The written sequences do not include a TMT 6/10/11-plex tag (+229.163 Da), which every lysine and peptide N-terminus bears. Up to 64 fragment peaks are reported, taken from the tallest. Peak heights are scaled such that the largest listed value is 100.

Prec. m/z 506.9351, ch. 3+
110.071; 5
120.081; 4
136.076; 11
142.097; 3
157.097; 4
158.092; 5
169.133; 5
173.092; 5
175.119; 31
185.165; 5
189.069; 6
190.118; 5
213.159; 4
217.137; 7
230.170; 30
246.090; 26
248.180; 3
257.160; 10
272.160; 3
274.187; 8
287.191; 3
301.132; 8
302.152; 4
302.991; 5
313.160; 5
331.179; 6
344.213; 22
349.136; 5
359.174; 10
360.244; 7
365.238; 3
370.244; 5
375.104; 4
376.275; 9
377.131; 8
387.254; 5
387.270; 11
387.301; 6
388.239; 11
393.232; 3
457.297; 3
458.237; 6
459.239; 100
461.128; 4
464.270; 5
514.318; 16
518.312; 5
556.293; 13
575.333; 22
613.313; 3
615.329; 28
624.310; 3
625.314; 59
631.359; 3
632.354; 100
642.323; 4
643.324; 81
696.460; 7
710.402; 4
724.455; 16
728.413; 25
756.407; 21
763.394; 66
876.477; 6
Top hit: NDPSIMGGMIVR [confident]
Modifications: only the fixed ones; Calculated mass: 1517.7897 Da; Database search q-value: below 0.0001; From protein: ATP synthase peripheral stalk subunit OSCP, mitochondrial (ATP5PO, A0A9L0SXV8); Organism: Equus caballus; Precursor neutral mass: 1517.783 Da
What each peak is:
y6	632.354
b2	459.239
b4	643.324
y7	763.394
b4-H2O	625.314
y1	175.119
whole tag	230.170
y6-NH3	615.329
int MGG	246.090
a5	728.413
y5	575.333
b1	344.213
b5	756.407
b3	556.293
y3	387.270
y2-NH3	257.160
int IMGG	359.174
int MGGM	377.131
y2	274.187
y8	876.477
int MG	189.069
int IV-CO	185.165
y4	518.312
y3-NH3	370.244
y1-NH3	158.092
int IMG	302.152
int IV	213.159

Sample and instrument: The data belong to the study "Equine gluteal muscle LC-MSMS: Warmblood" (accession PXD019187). The biological source of the sample is Equus caballus. The sample: strain: Warmblood; material: gluteus medius muscle; mixed groups: myofibrillar myopathy and control horses in one TMT10 set; extract: RIPA buffer protein extract, tryptic peptides. Enzyme used for proteolysis: trypsin. Spectra were acquired on Q Exactive HF.